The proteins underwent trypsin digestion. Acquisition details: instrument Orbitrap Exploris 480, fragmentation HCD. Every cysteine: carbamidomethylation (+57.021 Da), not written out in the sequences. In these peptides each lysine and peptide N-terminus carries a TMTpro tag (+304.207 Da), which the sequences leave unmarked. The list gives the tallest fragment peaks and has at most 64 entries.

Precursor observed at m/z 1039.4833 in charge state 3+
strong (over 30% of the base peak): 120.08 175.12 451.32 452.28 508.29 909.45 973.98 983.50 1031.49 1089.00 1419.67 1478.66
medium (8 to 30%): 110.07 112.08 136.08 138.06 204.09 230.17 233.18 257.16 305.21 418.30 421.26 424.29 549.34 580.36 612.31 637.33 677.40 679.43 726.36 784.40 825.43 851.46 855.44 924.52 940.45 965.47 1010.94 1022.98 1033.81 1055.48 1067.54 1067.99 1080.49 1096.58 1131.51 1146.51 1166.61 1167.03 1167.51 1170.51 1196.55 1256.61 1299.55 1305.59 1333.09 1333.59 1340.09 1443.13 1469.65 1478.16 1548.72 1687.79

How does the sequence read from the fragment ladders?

The precursor ion at m/z 1039.4833 carries charge 3+, so its neutral mass is 3115.428 Da.

y ions read from the C-terminal end; the starting point is water plus a proton (19.018):
y1 175.12: +156.10 = R
y3 421.26: +246.14 = a gap that fits F + V (order open)
y4 508.29: +87.03 = S
y5 637.33: +129.04 = E
y6 784.40: +147.07 = F
y7 855.44: +71.04 = A
y8 983.50: +128.06 = Q
y9 1096.58: +113.08 = L/I
y10 1256.61: +160.03 = C(+57.02)
y11 1419.67: +163.06 = Y
y12 1548.72: +129.05 = E
MH+ exceeds the last y ion by 1567.72, corresponding to a gap (residues unknown)

In the b series, reading runs from the N-terminus and begins at a proton (1.007):
b1 452.28: +451.27 = F with the terminal +304.21
b2 612.31: +160.03 = C(+57.02)
b3 726.36: +114.05 = N
b4 825.43: +99.07 = V
b5 940.45: +115.02 = D
b6 1055.48: +115.03 = D
b7 1170.51: +115.03 = D
b8 1299.55: +129.04 = E

b 1299.55 plus y 1548.72 differs from the neutral mass plus two protons by 269.17 = a gap that fits L/I + R (order open)

What the steps support is FCNVDDDE[269.17 Da]EYCLQAFES[246.14 Da]R; they leave the rest open. Leu and Ile weigh the same, so both are written L.

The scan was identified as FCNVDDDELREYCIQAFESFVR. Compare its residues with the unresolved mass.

- LR: calculated 269.185, observed 269.17
- FV: calculated 246.137, observed 246.14
Total: 3115.434 Da calculated, 3115.428 Da from the precursor.

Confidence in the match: 0.99
Annotated peaks:
y1 175.12
y16 2+ 1031.49
y17 2+ 1089.00
y15 2+ 973.98
y4 508.29
y14 2+ 909.45
imm. F 120.08
b1 452.28
y11 1419.67
y8 983.50
y10 1256.61
y12 1548.72
y7 855.44
y21 2+ iso1 1333.59
b5 940.45
b7 1170.51
imm. Y 136.08
b3 726.36
b13 2+ 1010.94
tag ion 305.21
y9 1096.58
b8 1299.55
b6 1055.48
b15 2+ 1131.51
y6 784.40
b2 612.31
y2-NH3 257.16
b4 825.43
b16 2+ 1167.03
a1 424.29
y21 2+ 1333.09
y17-NH3 2+ 1080.49
y5 637.33
b19-NH3 2+ 1340.09
parent-NH3 3+ 1033.81
y18 2+ 1146.51
y16-NH3 2+ 1022.98
y3 421.26
y13-NH3 1687.79